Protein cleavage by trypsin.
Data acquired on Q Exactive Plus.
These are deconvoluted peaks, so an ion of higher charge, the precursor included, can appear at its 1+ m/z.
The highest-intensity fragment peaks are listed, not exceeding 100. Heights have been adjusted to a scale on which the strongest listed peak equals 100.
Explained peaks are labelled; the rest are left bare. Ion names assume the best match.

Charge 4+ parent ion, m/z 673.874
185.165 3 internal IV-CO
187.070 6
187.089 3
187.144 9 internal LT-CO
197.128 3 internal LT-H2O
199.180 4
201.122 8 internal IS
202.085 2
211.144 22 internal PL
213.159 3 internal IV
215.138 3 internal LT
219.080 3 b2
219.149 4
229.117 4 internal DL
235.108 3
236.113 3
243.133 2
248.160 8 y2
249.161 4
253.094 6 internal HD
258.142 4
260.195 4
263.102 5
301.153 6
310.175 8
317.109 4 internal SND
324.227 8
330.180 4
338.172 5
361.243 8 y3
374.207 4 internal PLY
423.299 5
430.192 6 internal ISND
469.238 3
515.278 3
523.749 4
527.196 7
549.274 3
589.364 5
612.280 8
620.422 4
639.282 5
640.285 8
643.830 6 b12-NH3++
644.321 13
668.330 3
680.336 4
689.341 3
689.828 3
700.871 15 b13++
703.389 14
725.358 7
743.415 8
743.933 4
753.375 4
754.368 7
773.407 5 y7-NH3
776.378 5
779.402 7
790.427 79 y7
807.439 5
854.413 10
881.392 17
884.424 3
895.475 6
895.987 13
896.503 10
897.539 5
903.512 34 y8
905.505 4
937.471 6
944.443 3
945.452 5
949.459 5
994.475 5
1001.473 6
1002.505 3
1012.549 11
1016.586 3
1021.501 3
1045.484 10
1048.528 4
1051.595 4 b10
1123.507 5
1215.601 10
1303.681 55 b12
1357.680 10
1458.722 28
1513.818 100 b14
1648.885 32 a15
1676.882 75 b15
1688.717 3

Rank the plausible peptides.
M[Oxidation]ANPKPLAIVHDPLYIISNDLLTK (prob. 98%)

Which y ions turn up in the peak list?
y2, y3, y7 and y8.

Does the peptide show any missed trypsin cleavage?
None.

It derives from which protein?
Dipeptidyl-peptidase (SAMN05444388_103407, A0A1M5LBB3), residues 503 to 526.